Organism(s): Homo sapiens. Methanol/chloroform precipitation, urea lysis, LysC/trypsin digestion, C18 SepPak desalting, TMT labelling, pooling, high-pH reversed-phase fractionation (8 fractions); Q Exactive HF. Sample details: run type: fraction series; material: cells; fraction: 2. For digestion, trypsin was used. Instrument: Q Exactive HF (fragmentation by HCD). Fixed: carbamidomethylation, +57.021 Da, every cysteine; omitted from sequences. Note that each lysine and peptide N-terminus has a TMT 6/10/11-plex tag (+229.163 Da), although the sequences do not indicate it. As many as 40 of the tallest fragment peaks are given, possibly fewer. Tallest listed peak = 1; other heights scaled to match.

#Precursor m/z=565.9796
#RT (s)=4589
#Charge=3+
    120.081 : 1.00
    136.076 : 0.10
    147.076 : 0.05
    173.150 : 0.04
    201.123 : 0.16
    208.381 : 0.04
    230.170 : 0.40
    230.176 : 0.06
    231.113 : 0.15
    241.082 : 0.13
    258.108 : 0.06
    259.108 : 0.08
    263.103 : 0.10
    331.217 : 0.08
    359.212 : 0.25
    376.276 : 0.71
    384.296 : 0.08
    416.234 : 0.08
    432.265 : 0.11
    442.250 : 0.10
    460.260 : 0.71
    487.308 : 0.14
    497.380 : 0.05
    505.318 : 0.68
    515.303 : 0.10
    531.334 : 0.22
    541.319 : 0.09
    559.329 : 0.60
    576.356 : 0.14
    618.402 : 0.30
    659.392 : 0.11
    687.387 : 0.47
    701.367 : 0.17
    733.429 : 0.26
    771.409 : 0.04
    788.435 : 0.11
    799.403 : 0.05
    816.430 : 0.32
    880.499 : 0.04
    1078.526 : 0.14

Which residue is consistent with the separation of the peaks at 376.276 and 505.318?
A residue mass of 129.043, that of glutamate (E), matches the observed gap of 129.042.

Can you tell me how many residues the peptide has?
10 residues.

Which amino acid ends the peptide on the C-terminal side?
Lysine [K].

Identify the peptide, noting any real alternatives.
ETVQEFDLEK
How sure: 99%

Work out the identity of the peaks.
immonium F 120.081 | internal TV 201.123 | cleaved tag 230.170 | internal QE 258.108 | internal FD 263.103 | a1 331.217 | b1 359.212 | y1 376.276 | a2 432.265 | b2-H2O 442.250 | b2 460.260 | y2-H2O 487.308 | y2 505.318 | a3 531.334 | b3-H2O 541.319 | b3 559.329 | y3 618.402 | a4 659.392 | b4 687.387 | y4 733.429 | a5 788.435 | b5-NH3 799.403 | b5 816.430 | y5 880.499 | b7 1078.526

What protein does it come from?
E3 ubiquitin-protein ligase RNF213 (RNF213, Q63HN8), residues 4946 to 4955.

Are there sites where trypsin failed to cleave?
No.

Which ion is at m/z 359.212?
Ion: b1. m/z: 359.212. Corresponds to the first residue (E), charge 1+.